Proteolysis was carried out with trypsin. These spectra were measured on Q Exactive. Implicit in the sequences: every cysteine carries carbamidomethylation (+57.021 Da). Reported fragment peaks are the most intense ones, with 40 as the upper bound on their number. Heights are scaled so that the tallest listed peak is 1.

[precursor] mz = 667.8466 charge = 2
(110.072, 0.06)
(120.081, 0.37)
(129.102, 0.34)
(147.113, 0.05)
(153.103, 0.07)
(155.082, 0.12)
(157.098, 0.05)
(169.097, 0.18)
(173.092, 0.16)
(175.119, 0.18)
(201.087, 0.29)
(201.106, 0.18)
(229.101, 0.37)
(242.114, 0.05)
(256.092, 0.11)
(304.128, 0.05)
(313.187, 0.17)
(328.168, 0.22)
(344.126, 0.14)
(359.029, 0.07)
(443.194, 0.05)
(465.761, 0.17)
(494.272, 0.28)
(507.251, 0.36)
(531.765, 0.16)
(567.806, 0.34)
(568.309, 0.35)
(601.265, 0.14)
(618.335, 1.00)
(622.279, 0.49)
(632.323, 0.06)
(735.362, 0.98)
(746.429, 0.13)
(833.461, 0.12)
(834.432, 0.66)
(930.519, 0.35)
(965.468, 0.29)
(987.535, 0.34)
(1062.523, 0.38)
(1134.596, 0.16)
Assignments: y(1) +R 175.12 | y(6) 618.34 | y(7) +K 746.43 | y(8) +S 833.46 | y(9) +P 930.52 | y(9)^2+ 465.76 | y(10) +G 987.54 | y(10)^2+ 494.27 | y(11) +F 1134.60 | y(11)^2+ 567.81 | y(12)^2+ +E 632.32 | b(2) +AE 201.09 | a(2) 173.09 | int(GPS) 242.11 | int(PSK) 313.19 | Imm-F 120.08 | y(11)^2+ isotope 568.31
Putative peptide: AEFGPSKPFAGAR
Estimated probability: 99%
Mods: none
Calculated monoisotopic mass: 1333.6779 Da
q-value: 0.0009
From protein: Adenosylhomocysteinase (SHCRBa_028_G23_F_100, A0A059PZG0)
Residues: 44-56
Neutral mass: 1333.679 Da